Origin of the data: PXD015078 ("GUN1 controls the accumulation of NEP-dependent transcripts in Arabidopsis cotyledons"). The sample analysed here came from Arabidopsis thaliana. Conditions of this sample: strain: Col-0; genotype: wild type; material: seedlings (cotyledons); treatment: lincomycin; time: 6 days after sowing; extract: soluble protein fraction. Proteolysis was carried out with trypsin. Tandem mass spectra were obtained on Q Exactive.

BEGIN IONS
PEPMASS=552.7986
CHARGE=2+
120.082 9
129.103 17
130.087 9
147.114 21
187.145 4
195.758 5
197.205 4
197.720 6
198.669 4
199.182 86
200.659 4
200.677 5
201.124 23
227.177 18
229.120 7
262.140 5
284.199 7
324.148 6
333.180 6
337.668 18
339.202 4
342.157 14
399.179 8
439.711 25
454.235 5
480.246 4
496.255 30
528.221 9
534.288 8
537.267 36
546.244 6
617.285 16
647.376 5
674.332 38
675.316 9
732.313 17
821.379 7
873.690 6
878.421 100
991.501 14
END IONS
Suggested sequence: IIGFHGFADK (99%)
Modified residues: none
Elemental formula: C53H77N13O13
Intensity explained: 74%
Backbone bonds with an ion: 9 of 9
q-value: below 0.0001
Fragment assignments: 147.114 y1 | 262.140 y2 | 333.180 y3 | 480.246 y4 | 537.267 y5 | 674.332 y6 | 337.668 y6++ | 878.421 y8 | 439.711 y8++ | 991.501 y9 | 496.255 y9++ | 227.177 b2 | 284.199 b3 | 129.103 y1-H2O | 130.087 y1-NH3 | 199.182 a2 | 342.157 int(GFH) | 399.179 int(GFHG) | 120.082 immonium F